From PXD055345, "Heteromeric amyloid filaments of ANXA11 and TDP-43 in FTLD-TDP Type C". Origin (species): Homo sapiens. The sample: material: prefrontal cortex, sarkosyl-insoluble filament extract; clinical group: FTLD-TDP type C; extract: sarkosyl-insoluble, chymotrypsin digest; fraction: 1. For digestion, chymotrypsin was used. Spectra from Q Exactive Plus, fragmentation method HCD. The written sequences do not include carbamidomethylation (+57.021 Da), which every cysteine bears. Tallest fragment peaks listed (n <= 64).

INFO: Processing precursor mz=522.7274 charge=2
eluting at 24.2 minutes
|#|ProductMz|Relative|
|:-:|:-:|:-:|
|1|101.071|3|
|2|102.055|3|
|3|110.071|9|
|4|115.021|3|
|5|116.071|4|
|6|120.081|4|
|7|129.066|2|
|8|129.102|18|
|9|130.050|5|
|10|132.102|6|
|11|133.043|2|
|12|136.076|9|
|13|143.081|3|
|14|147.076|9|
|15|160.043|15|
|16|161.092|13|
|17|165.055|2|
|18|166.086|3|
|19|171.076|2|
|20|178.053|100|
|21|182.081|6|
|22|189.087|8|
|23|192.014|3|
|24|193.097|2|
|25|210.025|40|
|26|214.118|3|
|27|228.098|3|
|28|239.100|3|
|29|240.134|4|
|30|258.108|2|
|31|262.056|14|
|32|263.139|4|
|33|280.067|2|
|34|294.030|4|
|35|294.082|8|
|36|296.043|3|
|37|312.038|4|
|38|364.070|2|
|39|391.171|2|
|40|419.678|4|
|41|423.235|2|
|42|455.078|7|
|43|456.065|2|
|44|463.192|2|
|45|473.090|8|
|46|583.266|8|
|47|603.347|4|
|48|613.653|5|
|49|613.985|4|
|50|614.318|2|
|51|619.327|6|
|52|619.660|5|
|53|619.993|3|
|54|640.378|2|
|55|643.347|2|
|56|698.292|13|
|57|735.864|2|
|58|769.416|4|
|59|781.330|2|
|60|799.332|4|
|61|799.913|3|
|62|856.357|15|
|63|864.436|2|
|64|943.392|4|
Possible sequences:
  TSGTN(deam)CTRF 0.90
Precursor mass error: +5.8 ppm; Explained intensity: 20%; Backbone bonds with an ion: 7 of 8; Organism: Homo sapiens; Residues whose order the peaks leave open: T7-R8
Fragment assignments: imm(F) = 120.08, imm(C(cam)) = 133.04, a2 = 161.09, y1 = 166.09, b2-H2O = 171.08, b2 = 189.09, b3-H2O = 228.10, y6-H2O 2+ = 391.17, y7-H2O 2+ = 419.68, y3 = 423.24, y8-H2O 2+ = 463.19, y4 = 583.27, y5 = 698.29, y6-H2O = 781.33, y6 = 799.33, y7 = 856.36, y8 = 943.39